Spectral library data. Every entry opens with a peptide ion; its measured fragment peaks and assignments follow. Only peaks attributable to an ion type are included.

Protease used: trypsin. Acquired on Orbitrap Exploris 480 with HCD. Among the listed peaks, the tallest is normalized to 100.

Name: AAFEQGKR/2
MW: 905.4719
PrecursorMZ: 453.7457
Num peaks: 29
101.072 4 imm Q
115.087 49 a2
120.081 98 imm F
143.082 33 b2
175.120 23 y1
191.119 12 int AF-CO
219.114 6 int AF
236.138 4 y4-NH3²⁺
249.124 15 int FE-CO
277.120 11 int FE
290.151 12 b3
300.168 8 y5-H2O²⁺
309.175 9 y5²⁺
360.237 30 y3
374.194 5 y6-NH3²⁺
382.708 94 y6²⁺
409.223 5 y7-H2O²⁺
409.717 6 y7-NH3²⁺
418.227 43 y7²⁺
444.737 3 precursor-H2O²⁺
445.229 6 precursor-NH3²⁺
471.272 7 y4-NH3
488.296 69 y4
599.329 8 y5-H2O
600.316 10 y5-NH3
617.339 95 y5
747.378 8 y6-NH3
764.408 100 y6
835.449 8 y7
Chance of being right: 99%

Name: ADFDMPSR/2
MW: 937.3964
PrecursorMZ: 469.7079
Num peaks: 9
104.054 64 imm M
120.081 100 imm F
159.078 24 a2
175.120 47 y1
187.073 31 b2
359.207 40 y3
490.249 78 y4
605.276 77 y5
752.344 33 y6
Chance of being right: 99%